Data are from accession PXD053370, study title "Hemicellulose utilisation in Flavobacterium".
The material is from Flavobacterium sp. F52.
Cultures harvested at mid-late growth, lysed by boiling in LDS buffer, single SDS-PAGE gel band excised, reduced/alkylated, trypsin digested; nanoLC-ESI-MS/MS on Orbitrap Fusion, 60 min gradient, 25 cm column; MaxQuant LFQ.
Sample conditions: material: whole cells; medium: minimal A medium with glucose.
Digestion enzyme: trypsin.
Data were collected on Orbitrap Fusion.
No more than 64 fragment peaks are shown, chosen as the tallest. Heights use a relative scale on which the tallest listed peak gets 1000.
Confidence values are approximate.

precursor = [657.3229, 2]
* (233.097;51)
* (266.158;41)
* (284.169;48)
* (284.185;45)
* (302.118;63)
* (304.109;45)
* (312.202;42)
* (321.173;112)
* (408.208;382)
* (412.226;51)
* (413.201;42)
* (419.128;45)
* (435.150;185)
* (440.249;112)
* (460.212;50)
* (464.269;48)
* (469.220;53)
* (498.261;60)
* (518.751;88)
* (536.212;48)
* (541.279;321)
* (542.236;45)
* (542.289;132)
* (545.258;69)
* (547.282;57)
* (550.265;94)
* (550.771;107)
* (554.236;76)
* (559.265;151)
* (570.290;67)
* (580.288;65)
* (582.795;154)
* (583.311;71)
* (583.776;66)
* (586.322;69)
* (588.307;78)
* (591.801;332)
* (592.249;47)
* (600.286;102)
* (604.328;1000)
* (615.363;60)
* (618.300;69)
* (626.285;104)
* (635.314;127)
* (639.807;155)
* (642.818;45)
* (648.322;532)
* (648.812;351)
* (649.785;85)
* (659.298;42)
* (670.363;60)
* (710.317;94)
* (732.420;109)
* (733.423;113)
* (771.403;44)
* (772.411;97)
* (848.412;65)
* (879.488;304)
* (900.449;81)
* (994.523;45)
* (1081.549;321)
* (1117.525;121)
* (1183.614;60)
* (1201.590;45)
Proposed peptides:
1. MSTDFKPVSSSK | weak, 60%
2. MTSDFKPVSSSK | weak, 40%
Measured neutral mass: 1312.631 Da
Marked peaks, assuming the first:
mz,ion
321.173,y3+
408.208,y4+
604.328,y6+
732.420,y7+
879.488,y8+
440.249,y8++
994.523,y9+
591.801,y11++
435.150,b4+
710.317,b6+
586.322,y6-H2O+
582.795,y11-H2O++
302.118,b3-H2O+
648.322,precursor-H2O++
648.812,precursor-NH3++